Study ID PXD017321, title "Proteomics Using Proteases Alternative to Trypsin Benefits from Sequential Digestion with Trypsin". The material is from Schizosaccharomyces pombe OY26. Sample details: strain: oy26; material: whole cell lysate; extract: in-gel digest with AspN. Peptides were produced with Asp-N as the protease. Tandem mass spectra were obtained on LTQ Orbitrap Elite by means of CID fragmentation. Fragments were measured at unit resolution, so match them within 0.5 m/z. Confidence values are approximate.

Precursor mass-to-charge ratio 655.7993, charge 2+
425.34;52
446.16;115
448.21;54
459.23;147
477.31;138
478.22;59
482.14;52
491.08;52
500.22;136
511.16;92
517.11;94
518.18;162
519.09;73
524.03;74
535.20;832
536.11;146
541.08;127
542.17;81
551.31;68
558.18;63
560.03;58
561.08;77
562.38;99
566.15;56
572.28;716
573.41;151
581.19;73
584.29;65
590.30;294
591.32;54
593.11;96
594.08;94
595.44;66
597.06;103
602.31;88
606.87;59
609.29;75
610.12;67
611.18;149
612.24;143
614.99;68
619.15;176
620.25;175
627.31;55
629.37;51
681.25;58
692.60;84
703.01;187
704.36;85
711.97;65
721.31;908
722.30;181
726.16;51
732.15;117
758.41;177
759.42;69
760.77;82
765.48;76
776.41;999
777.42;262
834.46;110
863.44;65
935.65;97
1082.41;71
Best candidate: DLFTIWSEDNA
Probability correct: 99%
Runners-up: none close
Mods: none
Chemical formula: C59H83N13O21
Calculated monoisotopic mass: 1309.5826 Da
Share of listed intensity explained: 61%
Taxon: Schizosaccharomyces pombe
Measured neutral mass: 1309.584 Da
Residues whose order the peaks leave open: D1-L2, F3-T4, E8-A11
Explained peaks: 448.21 = y4, 535.20 = y5, 721.31 = y6, 834.46 = y7, 1082.41 = y9, 477.31 = b4, 590.30 = b5, 776.41 = b6, 863.44 = b7, 518.18 = y5-17, 459.23 = b4-18, 572.28 = b5-18, 758.41 = b6-18, 562.38 = a5, 478.22 = b4 iso1, 519.09 = y5-17 iso1, 536.11 = y5 iso1, 573.41 = b5-18 iso1, 591.32 = b5 iso1, 722.30 = y6 iso1, 759.42 = b6-18 iso1, 777.42 = b6 iso1